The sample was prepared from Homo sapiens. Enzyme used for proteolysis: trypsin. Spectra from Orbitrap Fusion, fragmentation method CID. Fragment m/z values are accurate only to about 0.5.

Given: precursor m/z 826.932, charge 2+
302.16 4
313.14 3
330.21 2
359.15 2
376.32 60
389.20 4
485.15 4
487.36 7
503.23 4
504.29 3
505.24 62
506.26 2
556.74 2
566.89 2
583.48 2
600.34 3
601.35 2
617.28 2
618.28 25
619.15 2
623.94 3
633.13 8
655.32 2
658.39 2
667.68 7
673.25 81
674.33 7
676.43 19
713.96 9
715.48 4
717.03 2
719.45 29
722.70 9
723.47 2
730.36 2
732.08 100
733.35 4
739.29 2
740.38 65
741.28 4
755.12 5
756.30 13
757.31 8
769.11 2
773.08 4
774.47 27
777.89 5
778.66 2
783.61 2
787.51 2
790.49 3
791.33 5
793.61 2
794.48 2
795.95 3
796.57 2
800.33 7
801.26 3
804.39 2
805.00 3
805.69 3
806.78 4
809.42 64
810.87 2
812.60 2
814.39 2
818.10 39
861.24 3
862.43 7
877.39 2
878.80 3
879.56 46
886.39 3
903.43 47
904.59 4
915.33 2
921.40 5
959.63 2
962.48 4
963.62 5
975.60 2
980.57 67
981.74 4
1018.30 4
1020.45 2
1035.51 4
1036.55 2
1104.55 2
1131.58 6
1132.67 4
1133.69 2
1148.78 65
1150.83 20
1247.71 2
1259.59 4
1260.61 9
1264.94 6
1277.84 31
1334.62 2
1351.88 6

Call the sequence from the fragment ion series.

The precursor has m/z 826.932 and charge 2+, which gives a neutral mass of 1651.849 Da.

The y series goes from the C-terminus, and its starting value is water plus a proton (19.018):
y1 376.32: +357.30 = K(+229.16)
y2 505.24: +128.92 = E
y3 618.28: +113.04 = L/I
y5 879.56: +261.28 = a gap consistent with C(+57.02) + T, or F + N, or M(+15.99) + N
y6 980.57: +101.01 = T
y(n) 1150.83: +170.26 = a gap consistent with A + V, or G + L/I
y(n) 1351.88: +201.05 = a gap consistent with N + S
Remaining mass between the last y ion and MH+: 300.98 = a gap consistent with D + W

b ladder, starting at 1.007 for a proton, read from the N-terminus:
b2 302.16: +301.15 = a gap consistent with D + W
b3 389.20: +87.04 = S
b4 503.23: +114.03 = N
b(n) 673.25: +170.02 = a gap consistent with A + V, or G + L/I
b(n) 774.47: +101.22 = T
b(n) 921.40: +146.93 = F
b(n) 1035.51: +114.11 = N
b(n) 1148.78: +113.27 = L/I
b(n) 1277.84: +129.06 = E
From the final b ion to the whole peptide (MH+ minus water): 357.01 = K(+229.16)

These singly charged ions give only part of the sequence: [301.15]SN[170.02]TFNLEK(tmt). L = Leu or Ile.

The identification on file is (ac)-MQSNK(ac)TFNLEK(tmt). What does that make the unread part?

(ac)-MQ weighs 301.110, for the gap of 301.15.
K(ac) weighs 170.106, for the gap of 170.02.
Whole peptide: calculated 1651.844 Da, measured 1651.849.

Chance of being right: 0.99
Fragment matches: 302.16 is b(2)+ | 376.32 is y(1)+ | 389.20 is b(3)+ | 485.15 is b(4)-H2O+ | 487.36 is y(2)-H2O+ | 503.23 is b(4)+ | 505.24 is y(2)+ | 506.26 is y(2)+ isotope | 600.34 is y(3)-H2O+ | 618.28 is y(3)+ | 619.15 is y(3)+ isotope | 633.13 is y(8)++ | 655.32 is b(5)-H2O+ | 673.25 is b(5)+ | 674.33 is b(5)+ isotope | 676.43 is y(9)++ | 715.48 is y(4)-NH3+ | 740.38 is y(10)++ | 756.30 is b(6)-H2O+ | 774.47 is b(6)+ | 818.10 is precursor-H2O++ | 879.56 is y(5)+ | 903.43 is b(7)-H2O+ | 904.59 is b(7)-H2O+ isotope | 921.40 is b(7)+ | 963.62 is y(6)-NH3+ | 980.57 is y(6)+ | 981.74 is y(6)+ isotope | 1035.51 is b(8)+ | 1036.55 is b(8)+ isotope | 1131.58 is b(9)-NH3+ | 1148.78 is b(9)+ | 1150.83 is y(7)+ | 1247.71 is y(8)-NH3+ | 1259.59 is b(10)-H2O+ | 1260.61 is b(10)-NH3+ | 1277.84 is b(10)+ | 1351.88 is y(9)+